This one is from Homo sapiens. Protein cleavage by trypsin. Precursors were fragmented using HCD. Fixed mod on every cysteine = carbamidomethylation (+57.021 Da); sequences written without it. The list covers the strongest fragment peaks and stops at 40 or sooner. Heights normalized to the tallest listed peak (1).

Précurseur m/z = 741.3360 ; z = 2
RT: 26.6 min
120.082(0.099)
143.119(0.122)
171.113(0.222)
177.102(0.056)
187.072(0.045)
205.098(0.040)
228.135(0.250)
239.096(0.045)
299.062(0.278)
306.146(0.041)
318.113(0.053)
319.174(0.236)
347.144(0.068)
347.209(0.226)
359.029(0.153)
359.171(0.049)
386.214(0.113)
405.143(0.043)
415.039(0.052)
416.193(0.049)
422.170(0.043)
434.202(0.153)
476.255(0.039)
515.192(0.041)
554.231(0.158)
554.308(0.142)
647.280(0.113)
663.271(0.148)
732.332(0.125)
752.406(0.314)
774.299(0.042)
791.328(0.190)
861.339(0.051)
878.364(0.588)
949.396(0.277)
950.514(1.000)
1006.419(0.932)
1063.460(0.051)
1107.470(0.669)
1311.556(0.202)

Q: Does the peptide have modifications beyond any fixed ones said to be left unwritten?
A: Nope.

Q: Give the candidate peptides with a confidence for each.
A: VAGFTGASQNDDGSR (99%)

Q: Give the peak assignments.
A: y10 = 1006.42 | y11 = 1107.47 | y8 = 878.36 | y9 = 949.40 | b3 = 228.14 | y3 = 319.17 | b2 = 171.11 | y13 = 1311.56 | y7 = 791.33 | y11 2+ = 554.23 | y4 = 434.20 | y6 = 663.27 | precursor-H2O 2+ = 732.33 | a2 = 143.12 | y13-H2O 2+ = 647.28 | immonium F = 120.08 | int GF-CO = 177.10 | y8-NH3 = 861.34 | y4-H2O = 416.19 | y7-NH3 = 774.30 | int GFT = 306.15 | int GF = 205.10 | b5 = 476.26

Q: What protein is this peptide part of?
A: E3 ubiquitin-protein ligase Itchy homolog (ITCH, Q96J02), residues 195 to 209.

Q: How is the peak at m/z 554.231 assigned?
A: Assignment for m/z 554.231: y11 2+, i.e. the last 11 residues (TGASQNDDGSR), charge 2+.